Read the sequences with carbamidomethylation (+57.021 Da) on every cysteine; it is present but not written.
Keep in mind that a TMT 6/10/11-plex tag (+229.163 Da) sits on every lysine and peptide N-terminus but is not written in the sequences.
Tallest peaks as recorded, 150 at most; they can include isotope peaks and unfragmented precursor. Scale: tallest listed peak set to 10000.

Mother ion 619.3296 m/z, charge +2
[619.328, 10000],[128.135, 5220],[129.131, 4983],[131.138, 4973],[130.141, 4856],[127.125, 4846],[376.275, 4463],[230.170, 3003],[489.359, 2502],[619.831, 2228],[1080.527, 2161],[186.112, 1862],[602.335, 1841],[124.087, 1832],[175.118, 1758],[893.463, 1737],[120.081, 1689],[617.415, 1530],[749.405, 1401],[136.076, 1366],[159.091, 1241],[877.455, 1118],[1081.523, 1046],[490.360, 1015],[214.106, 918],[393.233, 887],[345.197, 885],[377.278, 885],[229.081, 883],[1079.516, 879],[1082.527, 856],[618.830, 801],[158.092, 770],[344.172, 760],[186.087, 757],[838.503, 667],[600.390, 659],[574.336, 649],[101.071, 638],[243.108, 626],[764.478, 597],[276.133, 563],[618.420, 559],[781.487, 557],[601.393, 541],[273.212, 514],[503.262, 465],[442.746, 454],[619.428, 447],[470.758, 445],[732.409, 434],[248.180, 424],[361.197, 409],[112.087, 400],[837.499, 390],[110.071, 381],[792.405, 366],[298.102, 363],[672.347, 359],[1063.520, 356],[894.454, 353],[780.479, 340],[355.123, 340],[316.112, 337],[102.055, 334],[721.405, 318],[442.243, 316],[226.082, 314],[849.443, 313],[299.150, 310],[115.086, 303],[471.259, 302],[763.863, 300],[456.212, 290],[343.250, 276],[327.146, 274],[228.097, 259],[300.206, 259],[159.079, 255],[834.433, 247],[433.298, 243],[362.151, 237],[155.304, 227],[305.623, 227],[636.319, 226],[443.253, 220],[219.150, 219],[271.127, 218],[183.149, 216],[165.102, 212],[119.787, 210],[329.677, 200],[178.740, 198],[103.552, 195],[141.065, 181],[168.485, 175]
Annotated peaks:
175.118 y1
361.197 y2
636.319 y4
792.405 y6
893.463 y7
345.197 b1
503.262 b3
602.335 b4
749.405 b5
877.455 b6
1063.520 b7
158.092 y1-NH3
344.172 y2-NH3
574.336 a4
721.405 a5
619.328 prec^2+
101.071 immonium Q
112.087 immonium R-NH3
120.081 immonium F
159.091 immonium W
230.170 cleaved tag
127.125 reporter
128.135 reporter
129.131 reporter
130.141 reporter
131.138 reporter
619.831 prec^2+ isotope
What it could be:
* DTGVFQWR [99%]
Molecular formula: C54[13C]4H85N14[15N]O15
Precursor error: -0.6 ppm
Matched intensity: 57%
Cleavages seen: 7 of 7
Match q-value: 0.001
Source protein: EMAP like 3 (EML3, A0A8V0X3A0)
Location: 934-941
Residues whose order the peaks leave open: none

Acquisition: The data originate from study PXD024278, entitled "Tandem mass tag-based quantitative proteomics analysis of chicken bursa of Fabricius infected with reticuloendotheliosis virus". The sample material stems from Gallus gallus. Protease used: trypsin. Instrument: Q Exactive Plus, HCD.